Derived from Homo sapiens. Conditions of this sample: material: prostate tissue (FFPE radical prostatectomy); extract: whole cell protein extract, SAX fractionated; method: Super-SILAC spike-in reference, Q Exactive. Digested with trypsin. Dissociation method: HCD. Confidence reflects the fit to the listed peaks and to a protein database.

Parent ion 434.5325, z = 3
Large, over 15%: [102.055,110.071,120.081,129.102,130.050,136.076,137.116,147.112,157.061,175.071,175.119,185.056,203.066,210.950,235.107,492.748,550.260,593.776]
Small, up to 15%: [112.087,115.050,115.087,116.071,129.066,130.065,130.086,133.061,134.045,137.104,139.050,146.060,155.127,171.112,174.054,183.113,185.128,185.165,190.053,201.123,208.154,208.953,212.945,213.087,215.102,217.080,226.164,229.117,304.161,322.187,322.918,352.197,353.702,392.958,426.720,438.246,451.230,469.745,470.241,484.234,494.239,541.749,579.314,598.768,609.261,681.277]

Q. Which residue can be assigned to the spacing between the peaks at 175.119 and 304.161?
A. The gap is 129.042, which matches glutamate (E), residue mass 129.043.

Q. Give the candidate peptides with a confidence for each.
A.
- DSDN[+0.9840]YRVFER | high

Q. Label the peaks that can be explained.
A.
- y1, 175.119
- y2, 304.161
- y3, 451.230
- y5(2+), 353.702
- y7(2+), 492.748
- y8(2+), 550.260
- y9(2+), 593.776
- b2, 203.066
- y6-17(2+), 426.720
- y7-17(2+), 484.234
- y8-17(2+), 541.749
- b2-18, 185.056
- a2, 175.071
- E immonium, 102.055
- R-17 immonium, 112.087
- F immonium, 120.081
- Y immonium, 136.076

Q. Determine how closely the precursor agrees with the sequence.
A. Error in ppm: +5.6 (calculated m/z 434.5301).

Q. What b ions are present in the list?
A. b2.

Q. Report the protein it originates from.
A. Endoplasmic reticulum resident protein 44 (ERP44, Q9BS26), residues 171 to 180.